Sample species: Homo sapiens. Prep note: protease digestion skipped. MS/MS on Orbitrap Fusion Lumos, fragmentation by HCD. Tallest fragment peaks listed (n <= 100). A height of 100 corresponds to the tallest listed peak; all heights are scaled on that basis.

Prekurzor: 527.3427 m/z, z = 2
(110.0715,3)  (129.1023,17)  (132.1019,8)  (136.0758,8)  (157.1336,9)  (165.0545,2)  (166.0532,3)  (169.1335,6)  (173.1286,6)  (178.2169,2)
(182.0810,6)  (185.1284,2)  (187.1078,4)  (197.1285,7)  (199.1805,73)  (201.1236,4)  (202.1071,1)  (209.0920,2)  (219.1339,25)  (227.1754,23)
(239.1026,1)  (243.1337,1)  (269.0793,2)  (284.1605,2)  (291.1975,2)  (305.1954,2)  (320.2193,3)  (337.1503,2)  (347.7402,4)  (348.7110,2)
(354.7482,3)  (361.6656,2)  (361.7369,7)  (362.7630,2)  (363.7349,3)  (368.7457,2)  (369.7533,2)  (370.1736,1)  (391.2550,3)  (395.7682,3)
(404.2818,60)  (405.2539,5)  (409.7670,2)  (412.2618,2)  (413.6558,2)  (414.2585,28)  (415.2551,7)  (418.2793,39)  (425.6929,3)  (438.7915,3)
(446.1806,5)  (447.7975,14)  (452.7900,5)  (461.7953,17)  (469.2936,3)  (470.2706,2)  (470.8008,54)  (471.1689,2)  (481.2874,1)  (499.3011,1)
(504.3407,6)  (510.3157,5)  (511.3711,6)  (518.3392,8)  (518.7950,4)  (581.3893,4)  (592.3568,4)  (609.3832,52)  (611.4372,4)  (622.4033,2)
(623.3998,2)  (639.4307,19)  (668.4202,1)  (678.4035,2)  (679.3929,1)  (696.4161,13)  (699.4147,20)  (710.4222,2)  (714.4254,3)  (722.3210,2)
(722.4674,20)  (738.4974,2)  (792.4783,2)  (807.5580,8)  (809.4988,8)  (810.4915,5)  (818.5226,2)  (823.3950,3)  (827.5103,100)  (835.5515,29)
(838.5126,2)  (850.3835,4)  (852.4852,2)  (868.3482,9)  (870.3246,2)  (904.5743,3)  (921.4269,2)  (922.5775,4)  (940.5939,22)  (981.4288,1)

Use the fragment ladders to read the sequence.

The precursor m/z of 527.3427 at charge 2+ translates to a neutral mass of 1052.671 Da.

y ladder (C-terminus first), start = water + proton (19.018):
y1 132.1019: +113.0841 = L/I
y2 219.1339: +87.0320 = S
y4 415.2551: +196.1212 = a gap, perhaps P + V
y6 699.4147: +284.1596 = a gap, perhaps Q + R
y7 827.5103: +128.0956 = K
y8 940.5939: +113.0836 = L/I
Difference between MH+ and the last y ion: 113.08 = L/I

b series, reading in from the N-terminus, initial value a proton (1.007):
b2 227.1754: +226.1681 = tentatively L/I + L/I
b4 511.3711: +284.1957 = a gap, perhaps K + R
b5 639.4307: +128.0596 = Q
b7 835.5515: +196.1208 = a gap, perhaps P + V
b8 922.5775: +87.0260 = S
Going from the last b ion to the whole peptide (MH+ minus water): 113.09 = L/I

Given the precursor mass, the b ion at 511.3711 and the y ion at 699.4147 break bonds that are 156.10 apart: R

Together the steps give LLKRQ(196.1208 Da)SL, with each open stretch written as its mass. L = Leu or Ile.

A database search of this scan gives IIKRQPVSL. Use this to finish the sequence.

The gap of 196.1208 is PV, calculated 196.121.
The peptide's calculated mass is 1052.671 Da.

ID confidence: secure, 99%
Peak annotations: 132.1019 [y1], 169.1335 [internal PV-CO], 187.1078 [internal VS], 197.1285 [internal PV], 199.1805 [a2], 201.1236 [y2-H2O], 219.1339 [y2], 227.1754 [b2], 284.1605 [internal PVS], 320.2193 [b5²⁺], 368.7457 [b6²⁺], 405.2539 [y7-H2O²⁺], 409.7670 [b7-NH3²⁺], 414.2585 [y7²⁺], 415.2551 [y4], 418.2793 [b7²⁺], 452.7900 [b8-H2O²⁺], 461.7953 [b8²⁺], 470.8008 [y8²⁺], 481.2874 [internal RQPV], 510.3157 [internal KRQP], 511.3711 [b4], 518.3392 [parent-H2O²⁺], 611.4372 [a5], 622.4033 [b5-NH3], 639.4307 [b5], 699.4147 [y6], 807.5580 [a7], 809.4988 [y7-H2O], 818.5226 [b7-NH3], 827.5103 [y7], 835.5515 [b7], 904.5743 [b8-H2O], 922.5775 [b8], 940.5939 [y8]